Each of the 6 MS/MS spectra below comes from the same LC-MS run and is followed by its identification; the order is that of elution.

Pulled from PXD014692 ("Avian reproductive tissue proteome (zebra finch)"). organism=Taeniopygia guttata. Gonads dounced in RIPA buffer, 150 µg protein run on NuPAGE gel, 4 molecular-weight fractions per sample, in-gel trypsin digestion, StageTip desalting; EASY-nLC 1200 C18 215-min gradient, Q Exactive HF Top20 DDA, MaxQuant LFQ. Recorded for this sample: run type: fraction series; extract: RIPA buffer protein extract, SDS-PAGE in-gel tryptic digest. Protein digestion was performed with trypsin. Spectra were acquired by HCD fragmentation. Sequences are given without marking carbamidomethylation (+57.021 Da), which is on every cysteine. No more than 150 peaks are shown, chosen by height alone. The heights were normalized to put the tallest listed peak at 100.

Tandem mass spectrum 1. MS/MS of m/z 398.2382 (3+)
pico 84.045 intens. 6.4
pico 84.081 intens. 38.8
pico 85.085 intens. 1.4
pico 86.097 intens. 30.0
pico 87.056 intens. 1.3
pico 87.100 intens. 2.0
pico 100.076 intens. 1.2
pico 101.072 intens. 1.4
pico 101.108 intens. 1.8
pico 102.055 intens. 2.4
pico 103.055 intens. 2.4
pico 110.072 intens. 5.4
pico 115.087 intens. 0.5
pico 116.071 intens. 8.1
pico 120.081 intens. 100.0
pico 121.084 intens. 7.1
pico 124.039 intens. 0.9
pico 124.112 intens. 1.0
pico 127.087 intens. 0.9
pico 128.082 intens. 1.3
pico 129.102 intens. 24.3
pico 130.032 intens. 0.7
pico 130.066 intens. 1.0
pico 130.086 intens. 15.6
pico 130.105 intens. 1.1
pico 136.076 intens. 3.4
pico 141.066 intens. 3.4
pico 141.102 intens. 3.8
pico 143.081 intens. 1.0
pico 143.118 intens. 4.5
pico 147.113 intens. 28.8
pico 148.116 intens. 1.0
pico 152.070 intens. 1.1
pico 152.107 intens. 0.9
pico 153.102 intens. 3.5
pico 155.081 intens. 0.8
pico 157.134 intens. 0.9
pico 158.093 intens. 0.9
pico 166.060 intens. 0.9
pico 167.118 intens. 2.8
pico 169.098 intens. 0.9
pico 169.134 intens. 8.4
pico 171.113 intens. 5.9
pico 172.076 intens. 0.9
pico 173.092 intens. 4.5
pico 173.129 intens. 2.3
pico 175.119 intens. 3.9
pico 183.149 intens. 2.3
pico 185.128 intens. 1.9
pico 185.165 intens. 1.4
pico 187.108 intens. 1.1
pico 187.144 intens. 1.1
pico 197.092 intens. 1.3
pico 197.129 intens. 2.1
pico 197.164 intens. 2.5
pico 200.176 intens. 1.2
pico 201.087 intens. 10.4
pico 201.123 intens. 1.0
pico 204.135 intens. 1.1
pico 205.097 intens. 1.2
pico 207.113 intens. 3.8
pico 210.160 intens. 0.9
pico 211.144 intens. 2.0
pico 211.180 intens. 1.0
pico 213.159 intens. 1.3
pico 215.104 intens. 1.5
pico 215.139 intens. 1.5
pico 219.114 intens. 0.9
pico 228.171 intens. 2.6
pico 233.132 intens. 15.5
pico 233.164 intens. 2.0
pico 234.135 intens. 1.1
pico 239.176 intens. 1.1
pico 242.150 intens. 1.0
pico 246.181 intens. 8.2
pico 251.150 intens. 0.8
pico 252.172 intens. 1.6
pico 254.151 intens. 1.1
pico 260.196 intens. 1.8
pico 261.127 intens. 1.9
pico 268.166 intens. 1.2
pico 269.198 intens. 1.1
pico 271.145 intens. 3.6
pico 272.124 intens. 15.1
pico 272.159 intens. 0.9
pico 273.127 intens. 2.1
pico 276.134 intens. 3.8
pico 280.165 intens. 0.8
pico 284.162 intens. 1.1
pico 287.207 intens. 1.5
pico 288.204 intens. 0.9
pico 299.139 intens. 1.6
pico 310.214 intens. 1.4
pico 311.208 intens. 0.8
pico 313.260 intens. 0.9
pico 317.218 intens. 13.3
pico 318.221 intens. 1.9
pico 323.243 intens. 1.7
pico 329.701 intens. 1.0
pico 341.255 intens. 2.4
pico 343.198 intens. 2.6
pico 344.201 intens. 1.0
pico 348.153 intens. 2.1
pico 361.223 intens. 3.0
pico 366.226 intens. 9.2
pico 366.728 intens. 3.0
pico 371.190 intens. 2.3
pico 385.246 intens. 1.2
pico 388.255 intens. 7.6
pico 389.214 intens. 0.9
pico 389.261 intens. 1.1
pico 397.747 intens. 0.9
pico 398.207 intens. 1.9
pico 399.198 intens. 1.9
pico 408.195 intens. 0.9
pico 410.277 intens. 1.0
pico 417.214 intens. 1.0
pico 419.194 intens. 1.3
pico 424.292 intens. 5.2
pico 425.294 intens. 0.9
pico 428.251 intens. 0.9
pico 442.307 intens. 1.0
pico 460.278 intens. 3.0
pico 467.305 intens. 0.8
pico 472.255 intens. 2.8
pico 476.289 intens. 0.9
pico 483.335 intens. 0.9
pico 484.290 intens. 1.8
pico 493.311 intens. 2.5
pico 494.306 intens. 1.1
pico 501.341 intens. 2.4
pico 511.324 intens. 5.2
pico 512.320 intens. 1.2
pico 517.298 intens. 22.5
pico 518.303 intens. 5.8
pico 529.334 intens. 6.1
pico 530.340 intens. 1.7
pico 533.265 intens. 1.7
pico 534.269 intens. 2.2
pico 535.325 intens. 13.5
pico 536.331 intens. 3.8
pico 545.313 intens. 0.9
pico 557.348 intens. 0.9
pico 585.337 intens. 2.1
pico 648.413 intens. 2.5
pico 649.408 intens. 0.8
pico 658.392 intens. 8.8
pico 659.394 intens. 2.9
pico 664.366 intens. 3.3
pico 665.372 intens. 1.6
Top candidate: KVLTSFGEAIK
Confidence in the match: secure
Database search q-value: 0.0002 | From protein: Hemoglobin subunit beta (LOC100222646, A0A674H620) | Position in protein: 124-134 | Protein's organism: Taeniopygia guttata
Marked peaks:
84.05: Imm-E-H2O
84.08: Imm-K-NH3
85.09: Imm-K-NH3 13C
86.10: Imm-L/I
87.10: Imm-L/I 13C
101.11: a1
102.06: Imm-E
120.08: Imm-F
121.08: Imm-F 13C
129.10: y1-H2O
130.09: y1-NH3
147.11: y1
148.12: y1 13C
157.13: AI-CO internal
173.09: EA-CO internal
185.13: AI internal
185.17: VL-CO internal
187.14: LT-CO internal
197.13: LT-H2O internal
200.18: a2
201.09: EA internal
205.10: FG internal
210.16: b2-H2O
211.14: b2-NH3
213.16: VL internal
215.14: LT internal
228.17: b2
260.20: y2
313.26: a3
323.24: b3-H2O
329.70: b6-H2O++
341.26: b3
371.19: GEAI internal
424.29: b4-H2O
425.29: b4-H2O 13C
442.31: b4
460.28: y4
501.34: a5
511.32: b5-H2O
517.30: y5
518.30: y5 13C
529.33: b5
530.34: b5 13C
658.39: b6-H2O
659.39: b6-H2O 13C
664.37: y6
665.37: y6 13C
Likely interfering peptide: M[+15.9949]IFAGIK (2+), giving b2 261.13, y3 317.22, y4 388.26, b3 408.20, y5 535.33, y6 648.41

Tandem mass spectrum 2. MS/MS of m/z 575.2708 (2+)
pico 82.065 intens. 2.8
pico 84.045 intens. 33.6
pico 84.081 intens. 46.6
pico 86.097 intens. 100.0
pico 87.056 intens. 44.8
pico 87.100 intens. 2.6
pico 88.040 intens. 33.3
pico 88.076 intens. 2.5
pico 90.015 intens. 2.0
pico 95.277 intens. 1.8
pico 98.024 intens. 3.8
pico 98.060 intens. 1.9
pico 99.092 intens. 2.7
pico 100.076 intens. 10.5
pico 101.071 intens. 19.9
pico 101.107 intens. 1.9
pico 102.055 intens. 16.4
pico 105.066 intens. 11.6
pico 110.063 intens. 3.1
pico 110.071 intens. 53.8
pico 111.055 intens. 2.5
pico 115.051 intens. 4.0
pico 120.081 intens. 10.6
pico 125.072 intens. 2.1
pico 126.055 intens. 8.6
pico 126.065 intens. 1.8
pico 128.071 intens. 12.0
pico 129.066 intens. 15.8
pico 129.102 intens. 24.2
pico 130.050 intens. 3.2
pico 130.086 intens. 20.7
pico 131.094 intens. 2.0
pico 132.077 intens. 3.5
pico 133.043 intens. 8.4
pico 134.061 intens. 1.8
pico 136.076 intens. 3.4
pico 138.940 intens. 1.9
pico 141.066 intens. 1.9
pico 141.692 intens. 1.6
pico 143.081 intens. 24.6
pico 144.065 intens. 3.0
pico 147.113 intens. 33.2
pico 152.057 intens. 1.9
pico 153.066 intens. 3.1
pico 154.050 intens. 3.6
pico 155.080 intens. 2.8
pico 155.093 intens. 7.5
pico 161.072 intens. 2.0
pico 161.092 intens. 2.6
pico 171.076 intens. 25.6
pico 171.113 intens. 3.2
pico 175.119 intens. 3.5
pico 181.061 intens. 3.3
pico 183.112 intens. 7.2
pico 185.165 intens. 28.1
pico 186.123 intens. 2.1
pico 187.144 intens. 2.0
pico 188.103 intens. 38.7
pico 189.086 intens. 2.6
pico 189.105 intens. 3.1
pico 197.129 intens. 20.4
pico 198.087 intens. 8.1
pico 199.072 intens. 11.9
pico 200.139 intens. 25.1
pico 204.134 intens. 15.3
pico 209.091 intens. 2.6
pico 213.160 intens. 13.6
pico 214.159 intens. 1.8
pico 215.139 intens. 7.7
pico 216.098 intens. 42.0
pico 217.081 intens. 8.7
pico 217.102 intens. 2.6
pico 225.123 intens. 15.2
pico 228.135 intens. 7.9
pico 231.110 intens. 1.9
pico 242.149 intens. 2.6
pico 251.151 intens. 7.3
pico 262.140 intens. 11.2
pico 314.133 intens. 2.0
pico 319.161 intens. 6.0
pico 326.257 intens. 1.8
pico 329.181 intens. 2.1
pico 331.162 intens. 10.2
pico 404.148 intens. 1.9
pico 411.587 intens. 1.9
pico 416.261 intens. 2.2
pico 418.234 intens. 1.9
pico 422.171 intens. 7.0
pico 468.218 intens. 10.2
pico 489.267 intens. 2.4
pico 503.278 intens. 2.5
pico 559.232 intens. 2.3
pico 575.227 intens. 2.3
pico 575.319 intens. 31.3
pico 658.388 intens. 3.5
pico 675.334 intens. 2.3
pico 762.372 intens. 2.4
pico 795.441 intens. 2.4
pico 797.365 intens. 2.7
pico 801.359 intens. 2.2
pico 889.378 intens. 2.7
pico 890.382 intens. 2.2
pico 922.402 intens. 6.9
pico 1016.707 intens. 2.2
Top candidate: NLCSWAVDGK
Confidence in the match: secure
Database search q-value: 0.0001 | From protein: Glutamine amidotransferase-like class 1 domain-containing protein 3A, mitochondrial (LOC100222462, H0ZQN2) | Position in protein: 101-110 | Protein's organism: Taeniopygia guttata
Marked peaks:
84.08: Imm-K-NH3
86.10: Imm-L/I
87.06: a1
87.10: Imm-L/I 13C
88.04: Imm-D
101.11: Imm-K
129.10: y1-H2O
130.09: y1-NH3
133.04: Imm-C(cam)
147.11: y1
186.12: y2-H2O
200.14: a2
204.13: y2
228.14: b2
319.16: y3
418.23: y4
489.27: y5
762.37: y7
922.40: y8

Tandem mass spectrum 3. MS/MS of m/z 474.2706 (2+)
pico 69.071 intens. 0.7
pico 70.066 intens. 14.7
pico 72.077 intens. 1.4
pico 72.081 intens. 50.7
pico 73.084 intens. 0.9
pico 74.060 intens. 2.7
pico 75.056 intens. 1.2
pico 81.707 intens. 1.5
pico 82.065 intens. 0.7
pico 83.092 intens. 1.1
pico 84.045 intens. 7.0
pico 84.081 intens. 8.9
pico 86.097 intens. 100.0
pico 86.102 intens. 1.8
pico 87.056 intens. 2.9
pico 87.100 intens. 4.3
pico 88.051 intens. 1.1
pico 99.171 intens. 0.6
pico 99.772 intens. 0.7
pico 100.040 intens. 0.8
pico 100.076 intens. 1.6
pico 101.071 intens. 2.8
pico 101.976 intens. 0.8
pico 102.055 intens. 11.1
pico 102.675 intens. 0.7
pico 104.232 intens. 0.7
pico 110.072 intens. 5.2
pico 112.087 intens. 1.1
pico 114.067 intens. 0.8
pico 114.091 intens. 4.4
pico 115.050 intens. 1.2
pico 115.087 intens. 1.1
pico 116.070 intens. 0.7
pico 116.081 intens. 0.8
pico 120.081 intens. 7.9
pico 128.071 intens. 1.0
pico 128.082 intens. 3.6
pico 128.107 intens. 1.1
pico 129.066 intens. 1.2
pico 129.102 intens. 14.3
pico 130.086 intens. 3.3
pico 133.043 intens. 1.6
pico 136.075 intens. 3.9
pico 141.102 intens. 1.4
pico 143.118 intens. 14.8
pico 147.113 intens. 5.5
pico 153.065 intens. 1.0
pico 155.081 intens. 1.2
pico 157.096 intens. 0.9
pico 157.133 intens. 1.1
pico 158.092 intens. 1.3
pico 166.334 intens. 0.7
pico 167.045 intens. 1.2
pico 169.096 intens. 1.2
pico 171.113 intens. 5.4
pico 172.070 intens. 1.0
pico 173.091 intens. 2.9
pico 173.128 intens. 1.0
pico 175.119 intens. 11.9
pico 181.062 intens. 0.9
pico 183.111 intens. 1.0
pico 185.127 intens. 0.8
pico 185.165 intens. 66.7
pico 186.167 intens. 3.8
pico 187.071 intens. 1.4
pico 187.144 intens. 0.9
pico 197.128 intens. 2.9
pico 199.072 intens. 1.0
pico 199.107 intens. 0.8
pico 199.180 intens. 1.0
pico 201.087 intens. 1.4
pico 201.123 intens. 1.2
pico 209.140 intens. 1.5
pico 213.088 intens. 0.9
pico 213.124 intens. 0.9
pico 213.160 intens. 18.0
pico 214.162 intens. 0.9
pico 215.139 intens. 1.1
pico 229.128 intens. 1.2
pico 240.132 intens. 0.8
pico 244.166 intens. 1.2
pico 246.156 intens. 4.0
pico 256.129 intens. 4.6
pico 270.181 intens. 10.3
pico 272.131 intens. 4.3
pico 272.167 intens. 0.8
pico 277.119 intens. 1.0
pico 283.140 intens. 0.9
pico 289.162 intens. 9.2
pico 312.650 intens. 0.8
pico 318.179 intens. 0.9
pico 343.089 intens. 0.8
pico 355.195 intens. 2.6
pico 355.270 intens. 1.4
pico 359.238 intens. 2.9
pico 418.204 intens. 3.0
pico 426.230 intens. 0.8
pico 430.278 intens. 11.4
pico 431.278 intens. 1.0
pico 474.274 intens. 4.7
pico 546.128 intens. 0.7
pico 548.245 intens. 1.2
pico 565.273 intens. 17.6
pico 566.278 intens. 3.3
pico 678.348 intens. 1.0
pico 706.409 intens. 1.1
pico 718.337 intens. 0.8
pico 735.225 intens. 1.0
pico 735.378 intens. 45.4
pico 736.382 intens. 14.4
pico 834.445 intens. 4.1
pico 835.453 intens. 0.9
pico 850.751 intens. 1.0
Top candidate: LVGIFENR
Confidence in the match: secure
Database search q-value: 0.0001 | From protein: diphosphoinositol-polyphosphate diphosphatase (NUDT3, A0A674HHC5) | Position in protein: 80-87 | Protein's organism: Taeniopygia guttata
Marked peaks:
72.08: Imm-V
73.08: Imm-V 13C
84.05: Imm-E-H2O
86.10: Imm-L/I
87.06: Imm-N
87.10: Imm-L/I 13C
102.06: Imm-E
112.09: Imm-R-NH3
120.08: Imm-F
129.10: VG-CO internal
143.12: GI-CO internal
157.10: VG internal
158.09: y1-NH3
171.11: GI internal
175.12: y1
185.17: a2
186.17: a2 13C
213.16: b2
214.16: b2 13C
270.18: b3
277.12: FE internal
283.14: y4++
289.16: y2
318.18: GIF internal
418.20: y3
548.25: y4-NH3
565.27: y4
566.28: y4 13C
735.38: y6
736.38: y6 13C
834.45: y7
835.45: y7 13C

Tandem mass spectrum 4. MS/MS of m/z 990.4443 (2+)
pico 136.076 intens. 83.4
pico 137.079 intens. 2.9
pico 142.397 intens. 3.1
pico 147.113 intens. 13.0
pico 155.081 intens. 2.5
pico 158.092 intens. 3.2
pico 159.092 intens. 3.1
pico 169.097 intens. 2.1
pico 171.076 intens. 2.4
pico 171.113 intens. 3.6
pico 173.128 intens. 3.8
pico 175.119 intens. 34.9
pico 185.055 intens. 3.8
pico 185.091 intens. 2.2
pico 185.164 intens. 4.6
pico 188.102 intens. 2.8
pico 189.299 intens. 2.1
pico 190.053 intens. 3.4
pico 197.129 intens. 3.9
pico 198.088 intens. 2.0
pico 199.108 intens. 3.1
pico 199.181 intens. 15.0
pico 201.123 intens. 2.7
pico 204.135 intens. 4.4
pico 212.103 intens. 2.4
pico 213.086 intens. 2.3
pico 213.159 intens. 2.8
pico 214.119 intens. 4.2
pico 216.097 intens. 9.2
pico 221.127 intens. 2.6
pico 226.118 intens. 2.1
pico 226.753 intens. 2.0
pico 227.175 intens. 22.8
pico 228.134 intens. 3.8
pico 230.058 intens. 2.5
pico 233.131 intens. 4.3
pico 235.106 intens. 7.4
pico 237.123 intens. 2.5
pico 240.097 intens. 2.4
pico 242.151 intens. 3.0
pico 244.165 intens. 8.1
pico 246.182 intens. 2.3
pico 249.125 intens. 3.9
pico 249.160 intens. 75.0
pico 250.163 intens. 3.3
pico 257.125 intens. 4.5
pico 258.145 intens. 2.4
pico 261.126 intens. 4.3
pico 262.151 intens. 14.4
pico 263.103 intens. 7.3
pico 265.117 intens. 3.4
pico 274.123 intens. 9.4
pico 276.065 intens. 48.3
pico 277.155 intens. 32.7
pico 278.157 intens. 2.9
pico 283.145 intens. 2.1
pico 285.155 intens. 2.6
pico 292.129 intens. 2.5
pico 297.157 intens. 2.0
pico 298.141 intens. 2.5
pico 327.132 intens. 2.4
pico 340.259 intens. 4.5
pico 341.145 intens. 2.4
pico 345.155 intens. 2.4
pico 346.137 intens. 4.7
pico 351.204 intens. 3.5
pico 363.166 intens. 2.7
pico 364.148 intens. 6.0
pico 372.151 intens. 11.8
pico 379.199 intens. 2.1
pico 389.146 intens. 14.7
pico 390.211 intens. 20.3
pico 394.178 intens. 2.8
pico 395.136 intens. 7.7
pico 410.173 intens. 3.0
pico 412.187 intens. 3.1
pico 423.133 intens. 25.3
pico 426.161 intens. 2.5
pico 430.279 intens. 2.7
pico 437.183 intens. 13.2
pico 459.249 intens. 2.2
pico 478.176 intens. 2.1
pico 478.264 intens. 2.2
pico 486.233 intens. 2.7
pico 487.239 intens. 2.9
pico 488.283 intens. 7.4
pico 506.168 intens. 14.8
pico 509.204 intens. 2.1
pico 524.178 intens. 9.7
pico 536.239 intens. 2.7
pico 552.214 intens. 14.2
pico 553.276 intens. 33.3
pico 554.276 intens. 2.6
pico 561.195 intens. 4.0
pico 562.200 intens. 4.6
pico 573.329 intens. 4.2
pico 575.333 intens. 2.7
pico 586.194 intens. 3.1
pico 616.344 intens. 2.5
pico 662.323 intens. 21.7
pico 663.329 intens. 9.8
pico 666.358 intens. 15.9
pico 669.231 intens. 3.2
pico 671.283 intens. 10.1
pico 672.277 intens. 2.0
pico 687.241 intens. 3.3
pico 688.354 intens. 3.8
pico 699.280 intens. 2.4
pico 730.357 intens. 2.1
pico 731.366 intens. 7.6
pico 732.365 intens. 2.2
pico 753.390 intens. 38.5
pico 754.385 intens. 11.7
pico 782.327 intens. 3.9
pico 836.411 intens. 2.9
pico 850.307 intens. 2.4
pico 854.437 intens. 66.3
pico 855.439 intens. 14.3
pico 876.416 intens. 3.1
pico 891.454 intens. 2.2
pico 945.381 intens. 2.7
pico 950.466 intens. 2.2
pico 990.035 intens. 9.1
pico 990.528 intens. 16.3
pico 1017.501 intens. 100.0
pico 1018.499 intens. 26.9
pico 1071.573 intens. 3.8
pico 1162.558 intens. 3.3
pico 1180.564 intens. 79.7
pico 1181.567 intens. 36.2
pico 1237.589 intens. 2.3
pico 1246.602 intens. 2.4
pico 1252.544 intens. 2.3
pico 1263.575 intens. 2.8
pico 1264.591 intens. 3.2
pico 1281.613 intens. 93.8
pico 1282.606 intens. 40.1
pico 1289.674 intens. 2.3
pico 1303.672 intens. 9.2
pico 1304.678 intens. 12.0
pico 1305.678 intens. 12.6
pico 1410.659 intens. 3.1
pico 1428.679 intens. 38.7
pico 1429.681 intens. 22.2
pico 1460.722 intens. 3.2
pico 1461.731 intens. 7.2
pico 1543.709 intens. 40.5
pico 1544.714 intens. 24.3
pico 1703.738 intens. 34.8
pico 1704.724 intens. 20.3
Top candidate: YLCDFTYYTSLYQSR
Confidence in the match: secure
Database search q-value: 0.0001 | From protein: Pyroglutamyl-peptidase I (PGPEP1, A0A674HA96) | Position in protein: 147-161 | Protein's organism: Taeniopygia guttata
Marked peaks:
136.08: Imm-Y
137.08: Imm-Y 13C
158.09: y1-NH3
173.13: SL-CO internal
175.12: y1
188.10: QS-CO internal
198.09: QS-H2O internal
201.12: SL internal
216.10: QS internal
221.13: FT-CO internal
235.11: DF-CO internal
237.12: TY-CO internal
249.13: FT internal
249.16: a2
250.16: a2 13C
262.15: y2
263.10: DF internal
265.12: TY internal
274.12: LC internal
276.07: CD internal
277.16: b2
278.16: b2 13C
292.13: YQ internal
327.13: YY internal
364.15: DFT internal
389.15: LCD internal
390.21: y3
394.18: FTY-H2O internal
412.19: FTY internal
423.13: CDF internal
437.18: b3
524.18: CDFT internal
552.21: b4
553.28: y4
554.28: y4 13C
666.36: y5
671.28: a5
699.28: b5
753.39: y6
854.44: y7
855.44: y7 13C
945.38: b7-H2O
1017.50: y8
1018.50: y8 13C
1162.56: y9-H2O
1180.56: y9
1181.57: y9 13C
1264.59: y10-NH3
1281.61: y10
1282.61: y10 13C
1410.66: y11-H2O
1428.68: y11
1429.68: y11 13C
1543.71: y12
1544.71: y12 13C
1703.74: y13

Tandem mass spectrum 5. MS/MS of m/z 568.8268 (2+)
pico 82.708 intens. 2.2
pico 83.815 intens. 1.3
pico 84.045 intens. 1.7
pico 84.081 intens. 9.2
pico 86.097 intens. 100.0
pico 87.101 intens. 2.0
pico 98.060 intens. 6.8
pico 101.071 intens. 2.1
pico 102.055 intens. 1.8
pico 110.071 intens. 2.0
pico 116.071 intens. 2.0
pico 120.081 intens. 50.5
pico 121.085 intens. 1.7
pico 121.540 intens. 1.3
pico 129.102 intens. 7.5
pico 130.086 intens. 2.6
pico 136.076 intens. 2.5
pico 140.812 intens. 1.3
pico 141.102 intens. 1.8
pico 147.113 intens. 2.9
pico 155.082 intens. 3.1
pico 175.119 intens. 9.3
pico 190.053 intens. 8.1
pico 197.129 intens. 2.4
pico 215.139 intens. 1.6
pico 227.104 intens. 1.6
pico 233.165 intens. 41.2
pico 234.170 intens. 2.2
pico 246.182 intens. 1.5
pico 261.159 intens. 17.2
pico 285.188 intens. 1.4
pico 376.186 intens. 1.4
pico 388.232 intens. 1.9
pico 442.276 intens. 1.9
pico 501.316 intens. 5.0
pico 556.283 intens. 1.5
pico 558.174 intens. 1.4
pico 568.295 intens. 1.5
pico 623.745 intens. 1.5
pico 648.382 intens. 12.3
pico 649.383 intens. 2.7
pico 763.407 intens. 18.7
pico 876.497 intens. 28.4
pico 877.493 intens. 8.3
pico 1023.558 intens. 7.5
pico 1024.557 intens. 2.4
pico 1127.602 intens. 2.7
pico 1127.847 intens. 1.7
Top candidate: IFLDFLNVR
Confidence in the match: secure
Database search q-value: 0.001
Marked peaks:
86.10: Imm-L/I
87.10: Imm-L/I 13C
120.08: Imm-F
121.09: Imm-F 13C
175.12: y1
233.17: a2
234.17: a2 13C
261.16: b2
376.19: FLD internal
388.23: y3
501.32: y4
648.38: y5
649.38: y5 13C
763.41: y6
876.50: y7
877.49: y7 13C
1023.56: y8
1024.56: y8 13C

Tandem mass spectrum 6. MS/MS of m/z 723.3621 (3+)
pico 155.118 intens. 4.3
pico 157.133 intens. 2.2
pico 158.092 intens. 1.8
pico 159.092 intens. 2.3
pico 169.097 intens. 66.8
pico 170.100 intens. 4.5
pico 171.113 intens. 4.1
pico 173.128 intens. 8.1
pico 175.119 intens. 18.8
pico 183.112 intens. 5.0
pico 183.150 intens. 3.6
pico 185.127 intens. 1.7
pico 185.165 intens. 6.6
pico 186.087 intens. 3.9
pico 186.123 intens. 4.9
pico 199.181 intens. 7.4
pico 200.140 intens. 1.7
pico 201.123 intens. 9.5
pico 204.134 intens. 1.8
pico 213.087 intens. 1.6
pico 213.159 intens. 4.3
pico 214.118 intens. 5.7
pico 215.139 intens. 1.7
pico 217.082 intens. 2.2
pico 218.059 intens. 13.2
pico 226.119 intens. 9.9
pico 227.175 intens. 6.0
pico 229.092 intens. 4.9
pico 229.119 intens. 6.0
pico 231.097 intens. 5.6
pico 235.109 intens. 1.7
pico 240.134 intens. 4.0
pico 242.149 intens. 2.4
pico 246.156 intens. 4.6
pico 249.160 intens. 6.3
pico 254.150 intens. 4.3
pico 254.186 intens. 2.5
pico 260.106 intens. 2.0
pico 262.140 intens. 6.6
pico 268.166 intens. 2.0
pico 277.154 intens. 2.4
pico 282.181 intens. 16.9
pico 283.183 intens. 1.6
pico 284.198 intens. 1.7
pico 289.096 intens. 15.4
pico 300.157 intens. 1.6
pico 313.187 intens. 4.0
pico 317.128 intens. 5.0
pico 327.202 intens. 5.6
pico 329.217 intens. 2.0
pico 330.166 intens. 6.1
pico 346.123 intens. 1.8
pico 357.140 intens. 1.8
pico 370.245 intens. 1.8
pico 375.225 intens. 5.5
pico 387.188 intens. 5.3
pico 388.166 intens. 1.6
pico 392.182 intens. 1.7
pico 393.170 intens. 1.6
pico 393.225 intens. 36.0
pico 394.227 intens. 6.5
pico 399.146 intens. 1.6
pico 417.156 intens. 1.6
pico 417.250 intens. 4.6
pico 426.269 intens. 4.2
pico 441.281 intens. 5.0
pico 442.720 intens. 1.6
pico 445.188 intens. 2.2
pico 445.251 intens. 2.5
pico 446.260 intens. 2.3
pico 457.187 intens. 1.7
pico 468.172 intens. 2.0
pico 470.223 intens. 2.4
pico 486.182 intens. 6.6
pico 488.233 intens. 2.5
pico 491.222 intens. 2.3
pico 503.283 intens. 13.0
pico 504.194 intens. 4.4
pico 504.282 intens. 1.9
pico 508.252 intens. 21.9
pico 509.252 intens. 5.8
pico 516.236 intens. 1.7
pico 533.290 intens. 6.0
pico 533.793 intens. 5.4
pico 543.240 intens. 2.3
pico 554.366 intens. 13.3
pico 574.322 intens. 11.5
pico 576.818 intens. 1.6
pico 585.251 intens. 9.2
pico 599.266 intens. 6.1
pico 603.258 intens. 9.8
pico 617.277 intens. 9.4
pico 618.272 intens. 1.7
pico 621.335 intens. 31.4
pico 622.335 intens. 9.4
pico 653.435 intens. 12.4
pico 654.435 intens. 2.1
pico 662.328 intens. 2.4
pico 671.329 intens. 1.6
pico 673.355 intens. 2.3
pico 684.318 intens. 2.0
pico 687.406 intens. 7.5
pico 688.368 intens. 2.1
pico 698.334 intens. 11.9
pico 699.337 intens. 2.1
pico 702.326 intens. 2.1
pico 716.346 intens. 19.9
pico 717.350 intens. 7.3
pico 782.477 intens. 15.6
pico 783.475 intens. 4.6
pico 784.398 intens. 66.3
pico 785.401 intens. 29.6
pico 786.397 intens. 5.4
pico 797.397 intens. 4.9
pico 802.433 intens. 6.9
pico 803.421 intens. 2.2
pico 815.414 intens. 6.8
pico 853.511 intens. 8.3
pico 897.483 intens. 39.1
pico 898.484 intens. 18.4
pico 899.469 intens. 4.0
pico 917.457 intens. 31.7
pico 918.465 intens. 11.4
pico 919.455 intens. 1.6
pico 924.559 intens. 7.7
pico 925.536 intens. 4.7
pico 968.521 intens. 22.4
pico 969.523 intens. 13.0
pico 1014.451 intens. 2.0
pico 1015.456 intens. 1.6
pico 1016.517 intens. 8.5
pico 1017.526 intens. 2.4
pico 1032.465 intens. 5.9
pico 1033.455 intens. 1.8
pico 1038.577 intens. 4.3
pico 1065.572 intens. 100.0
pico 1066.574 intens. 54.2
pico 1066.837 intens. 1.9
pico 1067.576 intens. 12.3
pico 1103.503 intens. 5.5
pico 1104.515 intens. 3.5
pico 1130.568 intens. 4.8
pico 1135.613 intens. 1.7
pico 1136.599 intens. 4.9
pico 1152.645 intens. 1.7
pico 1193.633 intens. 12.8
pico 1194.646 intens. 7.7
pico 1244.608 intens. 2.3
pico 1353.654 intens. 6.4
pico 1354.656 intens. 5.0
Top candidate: LSADTEVVCGAPAIYLDFAR
Confidence in the match: secure
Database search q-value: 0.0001
Marked peaks:
157.13: AI-CO internal
158.09: y1-NH3
169.10: AP internal
170.10: AP internal 13C
173.13: a2
175.12: y1
183.11: b2-H2O
185.13: AI internal
201.12: b2
213.09: TE-H2O internal
217.08: DT internal
218.06: CG internal
226.12: GAP internal
229.12: EV internal
231.10: TE internal
240.13: APA internal
246.16: y2
249.16: IY-CO internal
254.15: b3-H2O
260.11: VC internal
277.15: IY internal
282.18: PAI internal
283.18: PAI internal 13C
289.10: CGA internal
317.13: VCG internal
330.17: TEV internal
346.12: DTE internal
387.19: b4
388.17: VCGA internal
392.18: YLD internal
393.23: y3
394.23: y3 13C
470.22: b5-H2O
488.23: b5
491.22: y4-NH3
508.25: y4
509.25: y4 13C
533.29: y9++
533.79: y9++ 13C
599.27: b6-H2O
617.28: b6
621.34: y5
622.34: y5 13C
673.36: PAIYLD internal
698.33: b7-H2O
699.34: b7-H2O 13C
716.35: b7
717.35: b7 13C
784.40: y6
785.40: y6 13C
797.40: b8-H2O
815.41: b8
897.48: y7
898.48: y7 13C
968.52: y8
969.52: y8 13C
1014.45: b10-H2O
1015.46: b10-H2O 13C
1032.47: b10
1065.57: y9
1066.57: y9 13C
1067.58: y9 13C2
1103.50: b11
1104.52: b11 13C
1193.63: y11
1194.65: y11 13C
1353.65: y12
1354.66: y12 13C